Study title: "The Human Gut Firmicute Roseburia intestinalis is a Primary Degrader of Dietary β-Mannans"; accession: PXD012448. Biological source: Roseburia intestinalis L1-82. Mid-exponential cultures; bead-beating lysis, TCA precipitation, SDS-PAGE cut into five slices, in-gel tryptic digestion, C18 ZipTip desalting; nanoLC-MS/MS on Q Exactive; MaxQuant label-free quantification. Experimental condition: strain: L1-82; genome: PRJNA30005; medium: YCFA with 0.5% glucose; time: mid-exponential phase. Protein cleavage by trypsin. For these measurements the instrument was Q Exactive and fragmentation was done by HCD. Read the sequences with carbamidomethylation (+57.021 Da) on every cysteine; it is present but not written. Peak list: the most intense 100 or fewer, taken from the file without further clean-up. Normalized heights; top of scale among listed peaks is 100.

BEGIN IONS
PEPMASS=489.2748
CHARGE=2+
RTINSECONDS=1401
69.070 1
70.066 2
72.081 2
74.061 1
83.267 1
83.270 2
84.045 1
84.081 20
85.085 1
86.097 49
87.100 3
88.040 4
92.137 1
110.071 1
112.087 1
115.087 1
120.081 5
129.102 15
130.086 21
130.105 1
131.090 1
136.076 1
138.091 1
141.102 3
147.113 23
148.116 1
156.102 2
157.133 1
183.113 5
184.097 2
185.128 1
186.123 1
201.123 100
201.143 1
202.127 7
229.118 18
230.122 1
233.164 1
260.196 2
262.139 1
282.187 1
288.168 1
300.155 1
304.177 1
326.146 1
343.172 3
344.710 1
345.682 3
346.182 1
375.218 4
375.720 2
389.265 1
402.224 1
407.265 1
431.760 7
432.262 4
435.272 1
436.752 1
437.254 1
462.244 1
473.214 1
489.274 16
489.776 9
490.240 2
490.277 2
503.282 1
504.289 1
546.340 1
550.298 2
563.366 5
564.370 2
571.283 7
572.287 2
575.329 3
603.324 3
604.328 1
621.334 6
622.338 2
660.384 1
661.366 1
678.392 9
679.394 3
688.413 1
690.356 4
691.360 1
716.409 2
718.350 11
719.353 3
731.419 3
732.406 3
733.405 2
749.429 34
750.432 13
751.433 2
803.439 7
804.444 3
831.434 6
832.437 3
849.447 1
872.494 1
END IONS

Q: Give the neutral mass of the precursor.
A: 976.535 Da, which is the difference m/z − 1.00728 multiplied by 2.

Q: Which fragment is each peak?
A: 84.081 imm(K-NH3), 85.085 imm(K-NH3) 13C, 86.097 imm(L/I), 87.100 imm(L/I) 13C, 88.040 a1, 112.087 imm(R-NH3), 120.081 imm(F), 129.102 y1-H2O, 130.086 y1-NH3, 130.105 y1-H2O 13C, 131.090 y1-NH3 13C, 147.113 y1, 148.116 y1 13C, 157.133 internal-LA-CO, 185.128 internal-LA, 201.123 a2, 202.127 a2 13C, 229.118 b2, 230.122 b2 13C, 260.196 y2, 282.187 y4 2+, 300.155 b3, 304.177 internal-RF, 343.172 internal-ADR, 375.218 y6 2+, 375.720 y6 2+ 13C, 407.265 y3, 431.760 y7 2+, 432.262 y7 2+ 13C, 489.274 precursor 2+, 489.776 precursor 2+ 13C, 490.240 internal-ADRF, 490.277 precursor 2+ 13C2, 546.340 y4-NH3, 563.366 y4, 564.370 y4 13C, 571.283 b5, 572.287 b5 13C, 660.384 y5-H2O, 661.366 y5-NH3, 678.392 y5, 679.394 y5 13C, 690.356 a6, 691.360 a6 13C, 718.350 b6, 719.353 b6 13C, 731.419 y6-H2O, 732.406 y6-NH3, 733.405 y6-NH3 13C, 749.429 y6, 750.432 y6 13C, 751.433 y6 13C2, 803.439 a7, 804.444 a7 13C, 831.434 b7, 832.437 b7 13C

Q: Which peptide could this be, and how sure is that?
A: DLADRFIK, probability 99%

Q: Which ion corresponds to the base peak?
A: The ion a2 accounts for m/z 201.123: the first 2 residues (DL), charge 1+, minus CO.